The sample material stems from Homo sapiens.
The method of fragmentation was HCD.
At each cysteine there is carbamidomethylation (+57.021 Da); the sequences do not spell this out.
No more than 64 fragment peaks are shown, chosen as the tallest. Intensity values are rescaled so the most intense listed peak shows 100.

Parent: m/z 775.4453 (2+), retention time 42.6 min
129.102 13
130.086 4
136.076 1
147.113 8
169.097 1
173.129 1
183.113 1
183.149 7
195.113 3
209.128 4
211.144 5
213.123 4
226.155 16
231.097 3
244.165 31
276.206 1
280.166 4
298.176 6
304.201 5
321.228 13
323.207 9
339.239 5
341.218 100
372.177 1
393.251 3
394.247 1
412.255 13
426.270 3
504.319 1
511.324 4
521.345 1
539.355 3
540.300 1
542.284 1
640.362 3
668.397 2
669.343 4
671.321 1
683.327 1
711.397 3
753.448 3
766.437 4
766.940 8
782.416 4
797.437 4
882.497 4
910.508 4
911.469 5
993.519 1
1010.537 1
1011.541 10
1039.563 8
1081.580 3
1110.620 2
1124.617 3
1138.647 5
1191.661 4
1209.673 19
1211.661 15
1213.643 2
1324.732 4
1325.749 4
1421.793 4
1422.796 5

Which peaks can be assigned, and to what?
- y1, 147.113
- y2, 244.165
- y3, 341.218
- y4, 412.255
- y5, 511.324
- y6, 640.362
- y7, 753.448
- y8, 882.497
- y9, 1011.541
- y10, 1124.617
- y11, 1211.661
- y12, 1324.732
- y13, 1421.793
- y13++, 711.397
- b2, 226.155
- b3, 339.239
- b4, 426.270
- b5, 539.355
- b6, 668.397
- b7, 797.437
- b9, 1039.563
- b11, 1209.673
- y1-H2O, 129.102
- y1-NH3, 130.086
- y3-H2O, 323.207
- y4-H2O, 394.247
- y9-H2O, 993.519
- b2-NH3, 209.128
- b3-H2O, 321.228
- b5-H2O, 521.345
- b11-H2O, 1191.661
- parent-H2O++, 766.437
- int(AP), 169.097
- int(PL-CO), 183.149
- int(PP), 195.113
- int(PL), 211.144
- int(PLS-H2O), 280.166
- int(PLS), 298.176
- int(IEE), 372.177
- int(PLSIE), 540.300
- int(PLSIEE), 669.343
- parent-H2O++ isotope, 766.940
- y13 isotope, 1422.796

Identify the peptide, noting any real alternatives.
KPLSIEEIEVAPPK
Probability: 99%